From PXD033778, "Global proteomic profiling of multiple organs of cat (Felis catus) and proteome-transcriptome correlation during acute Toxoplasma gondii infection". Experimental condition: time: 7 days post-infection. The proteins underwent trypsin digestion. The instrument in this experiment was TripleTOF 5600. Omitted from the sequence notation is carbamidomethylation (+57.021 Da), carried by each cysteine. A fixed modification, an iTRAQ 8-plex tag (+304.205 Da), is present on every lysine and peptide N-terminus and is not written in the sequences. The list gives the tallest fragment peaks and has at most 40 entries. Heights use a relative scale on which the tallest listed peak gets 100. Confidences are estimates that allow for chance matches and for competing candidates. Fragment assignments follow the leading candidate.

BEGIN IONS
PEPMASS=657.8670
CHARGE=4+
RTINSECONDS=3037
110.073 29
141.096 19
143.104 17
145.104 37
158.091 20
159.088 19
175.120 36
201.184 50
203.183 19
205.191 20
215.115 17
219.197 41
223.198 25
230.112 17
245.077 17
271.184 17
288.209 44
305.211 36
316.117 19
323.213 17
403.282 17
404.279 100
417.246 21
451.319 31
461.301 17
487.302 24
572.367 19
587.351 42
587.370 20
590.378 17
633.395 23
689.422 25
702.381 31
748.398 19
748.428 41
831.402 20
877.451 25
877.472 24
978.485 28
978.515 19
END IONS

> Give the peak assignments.
y1 +R 175.120
y3 +EI 417.246
y5 +AV 587.351
y6 +D 702.381
y8 +FE 978.485
b1 +V 404.279
b3 +TQ 633.395
b4 +D 748.428
b5 +E 877.451
y1-NH3 158.091
int. EDA 316.117
whole tag 305.211

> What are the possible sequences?
VTQDELKEVFEDAVEIR
Certainty: 0.90

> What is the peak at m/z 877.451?
It is b5 at m/z 877.451: the first 5 residues (VTQDE), charge 1+.

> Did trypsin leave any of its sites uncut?
n = 1; after K7.

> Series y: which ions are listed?
y1, y3, y5, y6 and y8.